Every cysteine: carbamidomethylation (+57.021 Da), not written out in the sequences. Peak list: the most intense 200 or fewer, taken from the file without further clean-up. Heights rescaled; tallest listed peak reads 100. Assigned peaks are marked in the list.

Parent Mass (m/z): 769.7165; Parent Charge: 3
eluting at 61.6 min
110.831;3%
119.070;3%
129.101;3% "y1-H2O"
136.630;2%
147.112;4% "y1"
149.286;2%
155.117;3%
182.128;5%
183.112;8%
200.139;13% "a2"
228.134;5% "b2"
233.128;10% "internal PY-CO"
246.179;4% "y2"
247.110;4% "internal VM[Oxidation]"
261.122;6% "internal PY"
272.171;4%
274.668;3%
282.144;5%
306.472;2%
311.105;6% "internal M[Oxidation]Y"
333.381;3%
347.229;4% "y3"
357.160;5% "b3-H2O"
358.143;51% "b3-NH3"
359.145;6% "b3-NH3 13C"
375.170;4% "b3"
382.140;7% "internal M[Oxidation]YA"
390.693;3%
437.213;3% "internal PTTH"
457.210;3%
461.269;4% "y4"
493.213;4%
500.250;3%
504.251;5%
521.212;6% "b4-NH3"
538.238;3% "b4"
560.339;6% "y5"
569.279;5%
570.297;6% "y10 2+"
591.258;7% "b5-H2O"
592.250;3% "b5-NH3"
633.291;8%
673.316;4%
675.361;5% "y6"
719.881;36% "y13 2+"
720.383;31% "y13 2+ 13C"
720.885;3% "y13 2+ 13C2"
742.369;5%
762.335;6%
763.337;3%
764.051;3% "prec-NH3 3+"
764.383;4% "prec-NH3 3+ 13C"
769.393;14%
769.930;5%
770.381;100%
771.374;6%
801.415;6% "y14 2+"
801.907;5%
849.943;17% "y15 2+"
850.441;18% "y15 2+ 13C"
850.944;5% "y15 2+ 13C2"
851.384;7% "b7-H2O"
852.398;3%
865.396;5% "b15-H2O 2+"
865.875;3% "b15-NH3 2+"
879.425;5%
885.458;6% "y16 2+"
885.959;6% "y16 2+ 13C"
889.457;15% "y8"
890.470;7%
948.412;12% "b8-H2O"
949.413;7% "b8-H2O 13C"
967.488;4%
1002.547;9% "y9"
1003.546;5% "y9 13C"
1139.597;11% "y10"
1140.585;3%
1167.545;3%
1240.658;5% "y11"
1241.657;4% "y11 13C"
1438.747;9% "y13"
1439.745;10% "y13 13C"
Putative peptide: QVM[Oxidation]YAPYPTTHIDVDVNTVK
Probability correct: 99%
Modifications: oxidation on M3
Matched intensity: 63%
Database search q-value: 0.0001
Order not fixed by the main ion series: Q1-V2, P8-T9, D13-V14

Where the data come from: The material is from Rattus norvegicus. The protein sample was treated with trypsin for digestion. Mass spectrometer: Orbitrap Exploris 480. Fragmentation method: HCD.